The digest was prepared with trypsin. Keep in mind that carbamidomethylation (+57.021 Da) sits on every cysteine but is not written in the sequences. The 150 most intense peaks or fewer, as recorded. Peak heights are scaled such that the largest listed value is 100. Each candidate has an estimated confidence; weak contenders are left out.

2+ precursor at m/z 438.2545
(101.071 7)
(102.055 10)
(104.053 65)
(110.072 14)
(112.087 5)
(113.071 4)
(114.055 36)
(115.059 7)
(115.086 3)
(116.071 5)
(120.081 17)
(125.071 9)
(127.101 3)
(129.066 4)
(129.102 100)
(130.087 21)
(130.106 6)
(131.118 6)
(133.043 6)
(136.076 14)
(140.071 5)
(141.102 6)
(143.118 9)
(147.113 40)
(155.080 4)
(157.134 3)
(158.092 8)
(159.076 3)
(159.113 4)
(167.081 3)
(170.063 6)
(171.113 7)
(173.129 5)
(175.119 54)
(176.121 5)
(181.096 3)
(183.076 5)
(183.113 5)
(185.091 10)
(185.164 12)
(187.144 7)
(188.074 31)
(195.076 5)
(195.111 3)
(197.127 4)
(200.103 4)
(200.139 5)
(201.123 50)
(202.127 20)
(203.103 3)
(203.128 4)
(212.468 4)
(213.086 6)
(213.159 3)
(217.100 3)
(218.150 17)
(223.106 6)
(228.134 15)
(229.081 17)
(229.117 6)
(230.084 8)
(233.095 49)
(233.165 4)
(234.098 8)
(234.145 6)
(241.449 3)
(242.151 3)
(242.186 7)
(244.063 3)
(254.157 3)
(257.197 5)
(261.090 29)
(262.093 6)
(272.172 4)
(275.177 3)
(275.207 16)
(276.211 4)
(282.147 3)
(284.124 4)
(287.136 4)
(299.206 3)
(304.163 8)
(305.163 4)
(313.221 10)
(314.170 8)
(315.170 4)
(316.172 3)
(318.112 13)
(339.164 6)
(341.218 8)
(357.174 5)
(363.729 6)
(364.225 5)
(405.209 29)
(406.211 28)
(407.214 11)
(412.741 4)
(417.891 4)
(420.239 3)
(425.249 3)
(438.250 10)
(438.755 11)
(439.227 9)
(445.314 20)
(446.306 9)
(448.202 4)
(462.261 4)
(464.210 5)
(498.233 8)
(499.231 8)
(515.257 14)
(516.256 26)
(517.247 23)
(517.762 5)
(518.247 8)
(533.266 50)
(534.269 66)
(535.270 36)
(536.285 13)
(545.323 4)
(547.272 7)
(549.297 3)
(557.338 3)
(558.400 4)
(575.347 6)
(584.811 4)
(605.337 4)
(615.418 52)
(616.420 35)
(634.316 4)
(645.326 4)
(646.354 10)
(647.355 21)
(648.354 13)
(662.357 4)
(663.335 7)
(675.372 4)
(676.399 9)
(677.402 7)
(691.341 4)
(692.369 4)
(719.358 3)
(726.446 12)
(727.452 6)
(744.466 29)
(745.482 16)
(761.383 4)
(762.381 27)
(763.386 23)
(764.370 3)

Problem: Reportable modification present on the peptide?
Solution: No, none to report.

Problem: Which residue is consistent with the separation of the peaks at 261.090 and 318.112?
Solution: The gap is 57.022, which matches glycine (G), residue mass 57.021.

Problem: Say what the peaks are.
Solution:
147.11: y(1)
275.21: y(2)
445.31: y(4)
558.40: y(5)
615.42: y(6)
744.47: y(7)
261.09: b(2)
318.11: b(3)
129.10: y(1)-H2O
130.09: y(1)-NH3
257.20: y(2)-H2O
726.45: y(7)-H2O
363.73: y(7)-H2O^2
233.10: a(2)
228.13: internal-GIG
299.21: internal-GLK
341.22: internal-GIGL
357.17: internal-EGIG
102.06: immonium E
104.05: immonium M
130.11: y(1)-H2O isotope
234.10: a(2) isotope
262.09: b(2) isotope
276.21: y(2) isotope
616.42: y(6) isotope
727.45: y(7)-H2O isotope

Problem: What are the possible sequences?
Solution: MEGIGLKK
Certainty: secure

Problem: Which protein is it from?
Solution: PRA1 family protein 3 (Arl6ip5, Q8R5J9), residues 152 to 159.

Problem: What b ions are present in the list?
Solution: b2 and b3.